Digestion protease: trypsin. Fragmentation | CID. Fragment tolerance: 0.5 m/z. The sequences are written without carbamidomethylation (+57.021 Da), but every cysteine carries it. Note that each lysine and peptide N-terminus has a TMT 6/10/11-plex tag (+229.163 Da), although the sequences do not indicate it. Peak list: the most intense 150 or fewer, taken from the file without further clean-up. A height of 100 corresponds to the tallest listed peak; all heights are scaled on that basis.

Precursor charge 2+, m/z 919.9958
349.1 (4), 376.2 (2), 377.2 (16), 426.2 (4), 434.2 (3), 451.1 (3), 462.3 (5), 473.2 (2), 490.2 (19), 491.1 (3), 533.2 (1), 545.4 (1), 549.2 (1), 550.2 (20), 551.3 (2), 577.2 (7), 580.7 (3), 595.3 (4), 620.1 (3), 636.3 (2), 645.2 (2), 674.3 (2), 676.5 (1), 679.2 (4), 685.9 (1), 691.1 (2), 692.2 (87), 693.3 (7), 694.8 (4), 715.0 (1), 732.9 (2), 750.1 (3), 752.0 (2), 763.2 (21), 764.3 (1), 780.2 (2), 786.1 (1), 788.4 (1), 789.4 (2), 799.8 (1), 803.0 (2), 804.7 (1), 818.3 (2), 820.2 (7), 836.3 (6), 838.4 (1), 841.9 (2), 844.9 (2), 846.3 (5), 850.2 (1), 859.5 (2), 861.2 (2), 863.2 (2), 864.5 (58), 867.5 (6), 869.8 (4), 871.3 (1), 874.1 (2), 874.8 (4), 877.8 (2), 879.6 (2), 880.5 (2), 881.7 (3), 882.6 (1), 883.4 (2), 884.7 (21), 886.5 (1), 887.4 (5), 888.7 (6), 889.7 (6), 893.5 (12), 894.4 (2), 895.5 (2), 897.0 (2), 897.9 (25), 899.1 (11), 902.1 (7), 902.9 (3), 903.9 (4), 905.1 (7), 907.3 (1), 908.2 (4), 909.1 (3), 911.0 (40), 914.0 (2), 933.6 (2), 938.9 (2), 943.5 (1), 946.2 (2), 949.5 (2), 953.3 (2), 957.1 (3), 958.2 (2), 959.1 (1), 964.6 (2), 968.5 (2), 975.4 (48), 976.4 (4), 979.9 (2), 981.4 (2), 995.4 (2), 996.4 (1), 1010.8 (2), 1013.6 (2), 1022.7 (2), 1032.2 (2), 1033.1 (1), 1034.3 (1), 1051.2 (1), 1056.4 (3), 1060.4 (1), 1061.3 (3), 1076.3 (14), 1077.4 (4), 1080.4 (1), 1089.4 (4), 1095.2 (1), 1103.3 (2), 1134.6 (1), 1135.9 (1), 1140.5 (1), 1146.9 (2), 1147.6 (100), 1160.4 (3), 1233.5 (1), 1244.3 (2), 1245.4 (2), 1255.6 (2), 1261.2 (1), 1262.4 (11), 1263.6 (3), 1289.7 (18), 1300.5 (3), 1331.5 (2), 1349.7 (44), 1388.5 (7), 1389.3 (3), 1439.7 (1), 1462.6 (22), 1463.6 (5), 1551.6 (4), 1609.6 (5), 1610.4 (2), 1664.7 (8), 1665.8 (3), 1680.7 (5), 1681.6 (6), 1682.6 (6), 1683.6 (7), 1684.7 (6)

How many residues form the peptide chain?
A total of 14 residues.

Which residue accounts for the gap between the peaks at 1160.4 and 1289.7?
gap=129.3; residue=glutamate (E); residue mass=129.0

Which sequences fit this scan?
FISDATPQAEVYLR
Certainty: 0.99

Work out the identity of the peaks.
y3 = 451.1 | y4 = 550.2 | y5 = 679.2 | y8 = 975.4 | y9 = 1076.3 | y10 = 1147.6 | y11 = 1262.4 | y12 = 1349.7 | y13 = 1462.6 | b1 = 377.2 | b2 = 490.2 | b3 = 577.2 | b4 = 692.2 | b5 = 763.2 | b6 = 864.5 | b8 = 1089.4 | b9 = 1160.4 | b10 = 1289.7 | b11 = 1388.5 | b12 = 1551.6 | b13 = 1664.7 | y3-NH3 = 434.2 | b4-H2O = 674.3 | b6-H2O = 846.3 | a1 = 349.1 | a2 = 462.3 | a6 = 836.3 | prec-H2O(2+) = 911.0 | b2 M+1 = 491.1 | y4 M+1 = 551.3 | b4 M+1 = 693.3 | b5 M+1 = 764.3 | y8 M+1 = 976.4 | y9 M+1 = 1077.4 | y13 M+1 = 1463.6 | b13 M+1 = 1665.8

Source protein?
TBC1 domain family member 7 (Tbc1d7, Q9D0K0), residues 97 to 110.

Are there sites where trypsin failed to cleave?
Missed cleavages: none.

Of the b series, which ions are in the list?
b1, b2, b3, b4, b5, b6, b8, b9, b10, b11, b12 and b13.